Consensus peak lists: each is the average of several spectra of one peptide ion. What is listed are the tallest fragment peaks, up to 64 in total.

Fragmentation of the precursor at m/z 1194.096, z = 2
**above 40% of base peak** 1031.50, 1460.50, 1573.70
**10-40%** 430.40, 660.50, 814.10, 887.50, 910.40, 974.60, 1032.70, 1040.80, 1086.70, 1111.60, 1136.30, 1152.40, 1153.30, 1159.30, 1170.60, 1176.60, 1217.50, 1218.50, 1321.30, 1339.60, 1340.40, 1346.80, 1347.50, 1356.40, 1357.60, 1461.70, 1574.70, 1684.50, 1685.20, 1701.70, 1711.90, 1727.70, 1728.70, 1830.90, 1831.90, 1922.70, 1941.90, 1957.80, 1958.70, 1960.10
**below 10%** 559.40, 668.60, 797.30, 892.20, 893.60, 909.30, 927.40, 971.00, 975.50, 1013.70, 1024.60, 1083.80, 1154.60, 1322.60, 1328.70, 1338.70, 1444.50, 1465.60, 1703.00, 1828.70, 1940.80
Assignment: SQNVQEQLNEWGSNITELLGK
Reliability: 0.99
PTMs: none
Elemental formula: C102H163N29O37
Calculated mass: 2386.1765 Da
Bond coverage: 14 of 20
Order not fixed by the main ion series: S1-Q2, N3-V4, N14-I15, L18-K21
Annotated peaks: 430.40: y4, 559.40: y5, 660.50: y6, 887.50: y8, 974.60: y9, 1031.50: y10, 1217.50: y11, 1346.80: y12, 1460.50: y13, 1573.70: y14, 1701.70: y15, 1830.90: y16, 1958.70: y17, 1086.70: y19^2, 814.10: b7, 927.40: b8, 1170.60: b10, 1356.40: b11, 1727.70: b15, 1828.70: b16, 1957.80: b17, 1941.90: y17-NH3, 971.00: y17-H2O^2, 797.30: b7-NH3, 909.30: b8-H2O, 910.40: b8-NH3, 1024.60: b9-NH3, 1152.40: b10-H2O, 1153.30: b10-NH3, 1339.60: b11-NH3, 1328.70: y12-H2O or a11, 975.50: y9 M+1, 1032.70: y10 M+1, 1218.50: y11 M+1, 1340.40: b11-NH3 M+1, 1357.60: b11 M+1, 1461.70: y13 M+1, 1574.70: y14 M+1, 1728.70: b15 M+1, 1831.90: y16 M+1

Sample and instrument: Taxonomy: Schizosaccharomyces pombe. The fragments were produced by CID. MS2 resolution: low (0.5 m/z tolerance).